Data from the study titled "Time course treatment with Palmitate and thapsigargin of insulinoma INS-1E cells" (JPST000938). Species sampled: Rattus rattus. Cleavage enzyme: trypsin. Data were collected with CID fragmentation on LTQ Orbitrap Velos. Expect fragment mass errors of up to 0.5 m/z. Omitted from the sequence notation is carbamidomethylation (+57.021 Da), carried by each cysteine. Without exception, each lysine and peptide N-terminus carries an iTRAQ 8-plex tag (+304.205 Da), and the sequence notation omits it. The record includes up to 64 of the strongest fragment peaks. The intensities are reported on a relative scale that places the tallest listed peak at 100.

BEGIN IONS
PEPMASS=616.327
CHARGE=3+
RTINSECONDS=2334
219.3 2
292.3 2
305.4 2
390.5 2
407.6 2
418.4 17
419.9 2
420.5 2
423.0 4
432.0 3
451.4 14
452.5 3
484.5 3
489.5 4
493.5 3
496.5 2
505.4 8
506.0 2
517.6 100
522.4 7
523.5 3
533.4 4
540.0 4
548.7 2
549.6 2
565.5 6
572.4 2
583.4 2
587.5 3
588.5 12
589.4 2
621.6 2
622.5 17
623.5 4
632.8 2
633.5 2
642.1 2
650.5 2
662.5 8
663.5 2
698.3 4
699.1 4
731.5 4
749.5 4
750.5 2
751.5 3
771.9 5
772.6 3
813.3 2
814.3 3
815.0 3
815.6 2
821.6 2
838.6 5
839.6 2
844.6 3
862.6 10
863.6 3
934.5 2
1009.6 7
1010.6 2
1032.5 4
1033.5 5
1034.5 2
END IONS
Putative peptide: DIESLM[Oxidation]SEGNK - 99%
Mods: oxidation on M6
Intensity explained: 34%
Bond coverage: 9 of 10
Precursor neutral mass: 1845.959 Da
Residues the ladder does not order: D1-I2
Fragment assignments:
ion	m/z
y3	622.5
y1	451.4
b5	862.6
b6²⁺ or a2	505.4
b3	662.5
b6	1009.6
y2	565.5
y5	838.6
y3+i	623.5
b4	749.5
b2	533.4
b4-H2O	731.5
b5+i	863.6
y1+i	452.5
y6²⁺	493.5
b5-H2O	844.6
y4	751.5
b5²⁺	432.0
y5²⁺	419.9
b6+i	1010.6
b3+i	663.5
b4+i	750.5
y5+i	839.6